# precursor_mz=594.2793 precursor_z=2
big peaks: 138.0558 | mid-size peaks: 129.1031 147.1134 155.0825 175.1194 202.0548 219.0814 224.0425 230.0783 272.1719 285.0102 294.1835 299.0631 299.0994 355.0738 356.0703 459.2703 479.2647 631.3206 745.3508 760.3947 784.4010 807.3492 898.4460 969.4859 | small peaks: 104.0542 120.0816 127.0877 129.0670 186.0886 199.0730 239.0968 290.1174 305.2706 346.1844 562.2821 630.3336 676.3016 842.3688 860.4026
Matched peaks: 104.0542 = imm M, 120.0816 = imm F, 129.1031 = y1-H2O, 147.1134 = y1, 155.0825 = b2-CH4SO, 219.0814 = b2, 290.1174 = b3, 294.1835 = y2, 479.2647 = y4, 562.2821 = parent-CH4SO^2, 784.4010 = y7, 898.4460 = y8, 969.4859 = y9
Candidate sequences: {"AM(ox)ANGTFGQFK": "99%"}
PTMs: oxidation on M2 | Monoisotopic mass: 1186.5441 Da | Precursor mass error: -0.0 ppm | Share of listed intensity explained: 30% | Backbone bonds with an ion: 6 of 10 | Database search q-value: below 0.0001 | Protein's organism: Bacillus subtilis | Neutral mass: 1186.544 Da

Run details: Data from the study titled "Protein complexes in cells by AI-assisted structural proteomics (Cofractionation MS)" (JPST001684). The sample was prepared from Bacillus subtilis subsp. subtilis str. 168. The sample: strain: 168. Proteins were proteolysed with trypsin. Instrument: Q Exactive.